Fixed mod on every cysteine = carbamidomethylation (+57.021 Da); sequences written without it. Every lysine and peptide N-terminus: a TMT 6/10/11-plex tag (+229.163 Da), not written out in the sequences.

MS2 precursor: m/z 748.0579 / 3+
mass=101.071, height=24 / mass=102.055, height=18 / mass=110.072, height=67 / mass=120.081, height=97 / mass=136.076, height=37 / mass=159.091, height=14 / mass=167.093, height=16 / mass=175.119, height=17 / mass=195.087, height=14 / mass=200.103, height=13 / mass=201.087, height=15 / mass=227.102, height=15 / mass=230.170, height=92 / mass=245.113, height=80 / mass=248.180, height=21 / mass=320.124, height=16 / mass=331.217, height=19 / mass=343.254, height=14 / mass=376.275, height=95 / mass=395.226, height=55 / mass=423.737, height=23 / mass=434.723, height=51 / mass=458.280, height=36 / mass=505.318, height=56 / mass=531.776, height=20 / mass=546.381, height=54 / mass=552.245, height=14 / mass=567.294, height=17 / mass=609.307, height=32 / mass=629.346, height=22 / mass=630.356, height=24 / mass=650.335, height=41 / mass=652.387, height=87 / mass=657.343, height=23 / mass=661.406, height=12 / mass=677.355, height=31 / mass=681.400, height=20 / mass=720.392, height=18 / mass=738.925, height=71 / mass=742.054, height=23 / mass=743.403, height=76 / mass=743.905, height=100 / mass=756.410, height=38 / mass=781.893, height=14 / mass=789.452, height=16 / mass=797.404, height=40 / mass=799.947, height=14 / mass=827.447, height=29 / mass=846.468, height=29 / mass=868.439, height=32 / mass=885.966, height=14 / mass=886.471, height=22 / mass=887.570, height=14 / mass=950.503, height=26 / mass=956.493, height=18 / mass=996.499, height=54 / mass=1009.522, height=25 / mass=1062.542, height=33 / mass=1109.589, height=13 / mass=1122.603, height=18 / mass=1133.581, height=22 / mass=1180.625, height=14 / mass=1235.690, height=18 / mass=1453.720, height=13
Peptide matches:
1. TFGDFAQLASEGHFEK, probability 99%
Chemical formula: C97[13C]8H154N22[15N]2O30
Monoisotopic mass: 2241.1472 Da
Precursor error: +2.1 ppm
Intensity explained: 50%
Bonds covered: 12 of 15
Source protein: Chemotaxis protein (DQK91_12130, A0A6P1ZGZ8)
Taxon: Oceanidesulfovibrio marinus
Observed mass: 2241.152 Da
Order not fixed by the main ion series: F2-D4, S10-E11
Peaks accounted for:
376.275,y1
505.318,y2
652.387,y3
789.452,y4
395.226,y4 2+
846.468,y5
423.737,y5 2+
1062.542,y7
531.776,y7 2+
1133.581,y8
567.294,y8 2+
331.217,b1
650.335,b4
797.404,b5
868.439,b6
996.499,b7
1109.589,b8
1180.625,b9
1453.720,b12
742.054,p-H2O 3+
167.093,int. GH-CO
195.087,int. GH
200.103,int. AQ
320.124,int. FGD
101.071,imm(Q)
102.055,imm(E)
110.072,imm(H)
120.081,imm(F)
230.170,cleaved tag

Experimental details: Sample: Oceanidesulfovibrio marinus. Experimental condition: run type: fraction series; strain: CS1; material: cells. The digest was prepared with trypsin. For these measurements the instrument was Q Exactive Plus and fragmentation was done by HCD.